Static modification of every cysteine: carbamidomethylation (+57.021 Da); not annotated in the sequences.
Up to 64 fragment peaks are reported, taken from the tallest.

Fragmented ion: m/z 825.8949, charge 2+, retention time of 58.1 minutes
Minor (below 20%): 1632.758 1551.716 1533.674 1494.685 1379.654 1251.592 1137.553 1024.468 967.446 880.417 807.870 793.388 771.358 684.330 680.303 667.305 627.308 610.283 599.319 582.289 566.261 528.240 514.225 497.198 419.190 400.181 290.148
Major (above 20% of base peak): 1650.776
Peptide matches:
1. VGDQNLGSSLNFEDR (99%)
Modifications: none; Chemical formula: C68H107N21O27; Theoretical neutral mass: 1649.7645 Da; Error: +6.5 ppm; Neutral mass: 1649.775 Da; Order not fixed by the main ion series: D14-R15
Matched peaks: [(290.148, "y_2"), (400.181, "b_4"), (419.190, "y_3"), (497.198, "b_5-NH3"), (514.225, "b_5"), (566.261, "y_4"), (599.319, "a_6"), (610.283, "b_6-NH3"), (627.308, "b_6"), (667.305, "b_7-NH3"), (680.303, "y_5"), (684.330, "b_7"), (771.358, "b_8"), (793.388, "y_6"), (880.417, "y_7"), (967.446, "y_8"), (1024.468, "y_9"), (1137.553, "y_10"), (1251.592, "y_11"), (1379.654, "y_12"), (1494.685, "y_13"), (1533.674, "y_14-H2O"), (1551.716, "y_14"), (1650.776, "precursor")]

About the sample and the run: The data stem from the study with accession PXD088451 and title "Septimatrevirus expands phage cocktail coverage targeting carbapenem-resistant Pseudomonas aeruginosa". The digestion used trypsin. Acquisition was done on timsTOF HT.